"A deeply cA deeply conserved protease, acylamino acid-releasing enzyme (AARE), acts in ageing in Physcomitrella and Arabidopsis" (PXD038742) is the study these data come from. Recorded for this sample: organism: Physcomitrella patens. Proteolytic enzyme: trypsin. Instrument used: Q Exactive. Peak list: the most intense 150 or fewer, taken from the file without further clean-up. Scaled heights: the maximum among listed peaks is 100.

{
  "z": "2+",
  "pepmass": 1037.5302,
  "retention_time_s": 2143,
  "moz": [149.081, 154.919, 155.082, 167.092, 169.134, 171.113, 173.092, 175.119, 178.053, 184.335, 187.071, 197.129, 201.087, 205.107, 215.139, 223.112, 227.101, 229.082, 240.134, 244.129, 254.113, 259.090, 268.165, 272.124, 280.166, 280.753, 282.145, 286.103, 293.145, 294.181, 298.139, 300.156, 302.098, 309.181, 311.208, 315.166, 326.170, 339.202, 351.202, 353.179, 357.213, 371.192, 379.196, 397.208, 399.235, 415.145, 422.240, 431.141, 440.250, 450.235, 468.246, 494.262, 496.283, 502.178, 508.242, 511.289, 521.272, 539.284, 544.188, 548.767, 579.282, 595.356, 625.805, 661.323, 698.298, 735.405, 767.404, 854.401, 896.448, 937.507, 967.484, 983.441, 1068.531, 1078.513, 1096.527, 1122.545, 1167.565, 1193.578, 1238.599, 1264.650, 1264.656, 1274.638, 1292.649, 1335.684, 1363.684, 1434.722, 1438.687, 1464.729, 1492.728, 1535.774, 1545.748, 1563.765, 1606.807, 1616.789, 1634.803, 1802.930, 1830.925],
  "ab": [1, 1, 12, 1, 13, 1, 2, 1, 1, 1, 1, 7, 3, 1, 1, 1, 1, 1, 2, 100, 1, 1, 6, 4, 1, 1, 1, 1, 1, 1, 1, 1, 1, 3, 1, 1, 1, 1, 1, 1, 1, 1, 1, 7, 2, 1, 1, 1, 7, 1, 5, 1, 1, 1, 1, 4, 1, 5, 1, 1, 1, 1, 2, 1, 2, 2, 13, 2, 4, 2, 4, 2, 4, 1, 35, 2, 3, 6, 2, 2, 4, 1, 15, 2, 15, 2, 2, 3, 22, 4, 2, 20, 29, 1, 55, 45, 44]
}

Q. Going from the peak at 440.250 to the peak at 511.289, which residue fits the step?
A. gap=71.039; residue=alanine (A); residue mass=71.037

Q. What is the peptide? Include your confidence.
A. IERPVGDEAEPVAEAAPVPGA (0.99)

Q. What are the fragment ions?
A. [(244.129, "y3"), (1634.803, "b16"), (1802.930, "a18"), (1830.925, "b18"), (1096.527, "b10"), (1606.807, "a16"), (1492.728, "b14"), (1563.765, "b15"), (1292.649, "b12"), (1363.684, "b13"), (169.134, "int PV-CO"), (767.404, "b7"), (155.082, "int PG"), (440.250, "y5"), (397.208, "int AEPV"), (197.129, "int PV"), (268.165, "int PVA"), (1193.578, "b11"), (468.246, "int PVAEA"), (539.284, "int PVAEAA"), (896.448, "b8"), (1535.774, "a15"), (272.124, "int VGD"), (967.484, "b9"), (1264.656, "a12"), (511.289, "y6"), (1068.531, "a10"), (1464.729, "a14"), (201.087, "int EA"), (399.235, "b3"), (1335.684, "a13"), (1545.748, "b15-H2O"), (173.092, "int EA-CO"), (240.134, "int AAP"), (1616.789, "b16-H2O"), (1078.513, "b10-H2O"), (1274.638, "b12-H2O"), (298.139, "int AEP"), (351.202, "int PVPG"), (302.098, "int GDE"), (548.767, "b10 2+"), (371.192, "int VAEA"), (339.202, "int AAPV"), (294.181, "int PVP"), (595.356, "b5"), (326.170, "int EPV"), (227.101, "int EP"), (215.139, "a2"), (496.283, "b4"), (300.156, "int VAE"), (282.145, "int VAE-H2O"), (171.113, "int VA")]